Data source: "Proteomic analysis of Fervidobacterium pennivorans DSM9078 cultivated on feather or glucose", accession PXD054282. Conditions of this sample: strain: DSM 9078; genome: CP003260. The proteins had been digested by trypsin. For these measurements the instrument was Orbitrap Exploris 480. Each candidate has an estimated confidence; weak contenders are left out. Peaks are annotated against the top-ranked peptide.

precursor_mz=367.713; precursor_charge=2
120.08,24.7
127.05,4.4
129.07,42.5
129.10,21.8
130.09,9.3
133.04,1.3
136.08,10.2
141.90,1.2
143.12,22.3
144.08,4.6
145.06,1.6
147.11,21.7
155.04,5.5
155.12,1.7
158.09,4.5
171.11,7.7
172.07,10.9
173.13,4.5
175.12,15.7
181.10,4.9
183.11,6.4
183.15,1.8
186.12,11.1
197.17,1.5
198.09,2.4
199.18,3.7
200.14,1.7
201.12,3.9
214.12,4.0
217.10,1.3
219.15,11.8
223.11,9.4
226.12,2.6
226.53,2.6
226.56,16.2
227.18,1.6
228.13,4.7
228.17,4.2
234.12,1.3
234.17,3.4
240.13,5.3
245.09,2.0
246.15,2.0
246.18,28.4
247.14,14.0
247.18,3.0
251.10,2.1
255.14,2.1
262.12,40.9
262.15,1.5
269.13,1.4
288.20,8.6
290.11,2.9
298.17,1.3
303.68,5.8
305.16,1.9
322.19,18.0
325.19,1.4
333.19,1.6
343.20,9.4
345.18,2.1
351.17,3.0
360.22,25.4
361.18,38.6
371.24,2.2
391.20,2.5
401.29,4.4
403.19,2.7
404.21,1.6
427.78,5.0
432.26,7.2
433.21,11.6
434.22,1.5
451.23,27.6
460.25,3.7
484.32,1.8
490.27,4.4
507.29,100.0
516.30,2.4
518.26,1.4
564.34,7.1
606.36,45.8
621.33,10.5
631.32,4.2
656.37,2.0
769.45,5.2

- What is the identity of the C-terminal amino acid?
  Lysine [K].

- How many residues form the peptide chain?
  7 residues.

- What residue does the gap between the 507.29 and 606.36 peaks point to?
  Observed 99.07, residue mass 99.07, matched to valine (V).

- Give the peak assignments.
  120.08 imm. F, 129.07 b2, 129.10 y1-H2O, 130.09 y1-NH3, 143.12 int. AV-CO, 147.11 y1, 171.11 int. AV, 186.12 int. NV-CO, 200.14 a3, 214.12 int. NV, 219.15 int. VF-CO, 228.13 b3, 228.17 y2-H2O, 234.12 int. FN-CO, 246.18 y2, 247.14 int. VF, 262.12 int. FN, 303.68 y5^2, 343.20 y3-NH3, 360.22 y3, 361.18 int. VFN, 460.25 int. VFNV, 490.27 y4-NH3, 507.29 y4, 606.36 y5

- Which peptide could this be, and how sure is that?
  - GAVFNVK	98%

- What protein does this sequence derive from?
  ABC-type Fe3+-hydroxamate transport system, periplasmic component (Ferpe_0795, H9UBL8), residues 141 to 147.

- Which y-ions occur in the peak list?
  y1, y2, y3, y4 and y5.

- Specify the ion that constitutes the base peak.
  m/z 507.29 corresponds to y4, i.e. the last 4 residues (FNVK), charge 1+.